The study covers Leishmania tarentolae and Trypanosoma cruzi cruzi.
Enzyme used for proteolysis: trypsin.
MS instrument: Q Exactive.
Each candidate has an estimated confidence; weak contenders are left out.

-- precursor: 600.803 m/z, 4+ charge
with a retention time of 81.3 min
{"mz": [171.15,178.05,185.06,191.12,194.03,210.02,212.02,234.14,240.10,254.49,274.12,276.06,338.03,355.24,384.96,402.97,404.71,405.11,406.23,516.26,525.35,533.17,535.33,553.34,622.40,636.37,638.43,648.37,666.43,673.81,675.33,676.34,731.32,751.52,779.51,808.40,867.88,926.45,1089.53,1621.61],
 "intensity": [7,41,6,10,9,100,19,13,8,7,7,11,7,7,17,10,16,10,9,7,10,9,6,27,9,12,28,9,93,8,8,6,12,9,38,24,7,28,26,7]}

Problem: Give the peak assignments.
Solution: 171.15 -> a2; 234.14 -> y2; 274.12 -> int(LC[Carbamidomethyl]); 276.06 -> int(C[Carbamidomethyl]D); 355.24 -> b3; 405.11 -> int(C[Carbamidomethyl]DE); 406.23 -> y4; 525.35 -> a5; 535.33 -> b5-18; 553.34 -> b5; 638.43 -> a6; 648.37 -> y6; 666.43 -> b6; 673.81 -> y11^2+; 731.32 -> y12^2+; 751.52 -> a7; 779.51 -> b7; 867.88 -> y14^2+; 926.45 -> y8; 1089.53 -> y9

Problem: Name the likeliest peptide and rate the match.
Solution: {"VVRPTLLC[Carbamidomethyl]DEQYDYNKTASK": "99%"}

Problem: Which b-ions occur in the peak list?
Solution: b3, b5, b6 and b7.

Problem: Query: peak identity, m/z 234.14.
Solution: For m/z 234.14, the assignment is y2: the last 2 residues (SK), charge 1+.